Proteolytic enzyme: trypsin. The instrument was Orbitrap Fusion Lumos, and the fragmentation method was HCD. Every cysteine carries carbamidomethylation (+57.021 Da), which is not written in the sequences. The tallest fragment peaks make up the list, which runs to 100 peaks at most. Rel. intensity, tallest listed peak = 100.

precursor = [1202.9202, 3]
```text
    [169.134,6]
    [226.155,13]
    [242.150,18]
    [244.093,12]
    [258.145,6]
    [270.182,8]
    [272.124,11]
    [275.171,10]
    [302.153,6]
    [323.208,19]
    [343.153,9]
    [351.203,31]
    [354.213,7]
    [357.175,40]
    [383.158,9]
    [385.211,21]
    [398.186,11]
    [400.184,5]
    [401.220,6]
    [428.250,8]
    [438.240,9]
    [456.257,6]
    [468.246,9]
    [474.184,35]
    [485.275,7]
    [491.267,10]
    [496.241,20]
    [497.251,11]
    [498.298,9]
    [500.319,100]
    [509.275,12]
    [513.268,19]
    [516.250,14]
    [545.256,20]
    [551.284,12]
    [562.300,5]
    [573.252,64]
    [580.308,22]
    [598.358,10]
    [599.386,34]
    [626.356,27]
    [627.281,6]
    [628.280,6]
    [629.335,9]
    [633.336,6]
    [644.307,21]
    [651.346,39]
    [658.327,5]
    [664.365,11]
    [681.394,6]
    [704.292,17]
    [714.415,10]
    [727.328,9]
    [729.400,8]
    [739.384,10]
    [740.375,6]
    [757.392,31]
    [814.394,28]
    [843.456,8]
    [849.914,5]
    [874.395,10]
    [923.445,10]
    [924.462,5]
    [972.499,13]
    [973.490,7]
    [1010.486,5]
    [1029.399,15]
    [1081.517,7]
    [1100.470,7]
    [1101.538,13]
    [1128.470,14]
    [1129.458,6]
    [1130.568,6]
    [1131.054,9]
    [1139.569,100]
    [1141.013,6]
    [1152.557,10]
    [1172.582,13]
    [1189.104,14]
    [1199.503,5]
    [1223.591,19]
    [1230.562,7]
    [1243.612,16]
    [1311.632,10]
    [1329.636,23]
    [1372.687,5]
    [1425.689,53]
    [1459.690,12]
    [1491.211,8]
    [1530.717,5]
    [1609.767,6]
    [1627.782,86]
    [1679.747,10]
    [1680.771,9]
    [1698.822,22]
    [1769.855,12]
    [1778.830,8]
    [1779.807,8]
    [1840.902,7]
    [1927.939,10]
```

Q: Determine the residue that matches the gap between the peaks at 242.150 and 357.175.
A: The interval measures 115.025 and matches aspartate (D), residue mass 115.027.

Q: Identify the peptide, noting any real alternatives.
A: IQDVGLMPMGGMVPGPVSAAAPASEAAEEEDVPKQK
Probability: 99%
Lower-ranked matches: none

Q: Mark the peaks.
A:
226.155 int PK
242.150 b(2)
244.093 int QD
258.145 y(2)-NH3
270.182 int VGL
272.124 int DVG
275.171 y(2)
302.153 int GLM
351.203 int VPGP
354.213 int PKQ
357.175 b(3)
385.211 int DVGL
400.184 int QDVG
401.220 int VGLM
438.240 b(4)-H2O
474.184 int PMGGM
485.275 a(5)
496.241 b(5)-NH3
500.319 y(4)
509.275 int PGPVSA
513.268 b(5)
573.252 int PMGGMV
598.358 a(6)
599.386 y(5)
626.356 b(6)
714.415 y(6)
729.400 a(7)
739.384 b(7)-H2O
740.375 b(7)-NH3
757.392 b(7)
814.394 y(15)^2
843.456 y(7)
849.914 y(16)^2
972.499 y(8)
1081.517 b(11)-H2O
1101.538 y(9)
1130.568 y(23)-H2O^2
1131.054 y(23)-NH3^2
1139.569 y(23)^2
1172.582 y(10)
1189.104 y(24)^2
1230.562 b(12)
1243.612 y(11)
1311.632 y(27)^2
1329.636 b(13)
1425.689 y(29)^2
1459.690 y(13)
1491.211 y(30)^2
1530.717 y(14)
1609.767 y(15)-H2O
1627.782 y(15)
1698.822 y(16)
1769.855 y(17)
1840.902 y(18)
1927.939 y(19)

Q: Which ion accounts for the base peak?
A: m/z 1139.569 is y(23)^2: the last 23 residues (PGPVSAAAPASEAAEEEDVPKQK), charge 2+.

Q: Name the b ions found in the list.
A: b2, b3, b5, b6, b7, b12 and b13.

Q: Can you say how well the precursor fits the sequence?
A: We calculate m/z 1202.9211, so the error is -0.8 ppm.